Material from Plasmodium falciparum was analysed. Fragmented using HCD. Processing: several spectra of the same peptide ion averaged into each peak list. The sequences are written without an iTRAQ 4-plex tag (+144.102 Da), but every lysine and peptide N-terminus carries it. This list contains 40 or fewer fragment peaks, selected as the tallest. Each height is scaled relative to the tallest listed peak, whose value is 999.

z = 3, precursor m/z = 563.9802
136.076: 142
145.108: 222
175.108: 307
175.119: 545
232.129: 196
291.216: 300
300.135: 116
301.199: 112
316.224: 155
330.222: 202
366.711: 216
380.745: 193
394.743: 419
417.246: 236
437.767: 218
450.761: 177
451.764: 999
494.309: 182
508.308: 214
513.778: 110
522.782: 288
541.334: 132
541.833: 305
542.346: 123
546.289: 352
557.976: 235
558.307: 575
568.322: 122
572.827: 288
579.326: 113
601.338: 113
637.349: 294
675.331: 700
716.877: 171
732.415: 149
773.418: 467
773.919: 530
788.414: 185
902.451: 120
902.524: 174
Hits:
  LKEENIEELER | 0.99
Bond coverage: 8 of 10
Interpreted peaks: 175.12 is y1 | 417.25 is y3 | 546.29 is y4 | 675.33 is y5 | 788.41 is y6 | 902.45 is y7 | 716.88 is y10^2 | 330.22 is b3^2 | 394.74 is b4^2 | 902.52 is b5 | 451.76 is b5^2 | 508.31 is b6^2 | 572.83 is b7^2 | 637.35 is b8^2 | 557.98 is precursor-H2O^3 | 558.31 is precursor-NH3^3 | 145.11 is intact tag